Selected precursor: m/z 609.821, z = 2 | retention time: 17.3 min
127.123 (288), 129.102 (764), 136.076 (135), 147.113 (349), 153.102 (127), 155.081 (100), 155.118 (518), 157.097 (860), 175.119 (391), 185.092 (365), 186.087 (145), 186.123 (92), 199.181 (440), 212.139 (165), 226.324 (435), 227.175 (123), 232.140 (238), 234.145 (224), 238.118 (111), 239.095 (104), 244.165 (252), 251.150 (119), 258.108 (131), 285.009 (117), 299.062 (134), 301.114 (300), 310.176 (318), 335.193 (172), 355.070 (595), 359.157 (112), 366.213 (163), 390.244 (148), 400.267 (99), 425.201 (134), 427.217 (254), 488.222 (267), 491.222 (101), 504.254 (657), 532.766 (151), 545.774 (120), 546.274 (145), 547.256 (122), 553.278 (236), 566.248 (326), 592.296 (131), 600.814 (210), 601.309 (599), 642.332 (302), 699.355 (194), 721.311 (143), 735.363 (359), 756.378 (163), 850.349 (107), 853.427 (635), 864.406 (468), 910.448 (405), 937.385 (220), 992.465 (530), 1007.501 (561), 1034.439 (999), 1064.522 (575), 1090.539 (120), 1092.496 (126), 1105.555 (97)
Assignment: ILQESEEKRS
P(correct): 99%
Chemical formula: C50H87N15O20
Theoretical neutral mass: 1217.6252 Da
Backbone bonds with an ion: 5 of 9
Protein: Protein PIGBOS1 (Pigbos1, C0HLN0)
Location: 45-54
Species: Rattus norvegicus
Order not fixed by the main ion series: S5-E7, K8-S10
Fragment annotation: 199.181 a2; 227.175 b2; 390.244 y3; 488.222 y8-17^2+; 553.278 y9^2+; 600.814 p-18^2+; 601.309 p-17^2+; 735.363 y6; 864.406 y7; 992.465 y8; 1105.555 y9

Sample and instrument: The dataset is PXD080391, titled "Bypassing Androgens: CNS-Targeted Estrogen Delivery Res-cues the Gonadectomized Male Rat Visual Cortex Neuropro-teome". The sample under study is from Rattus norvegicus. The sample: strain: Brown Norway; material: visual cortex; treatment: orchiectomy. The proteins had been digested by trypsin. The instrument used was Orbitrap Exploris 480.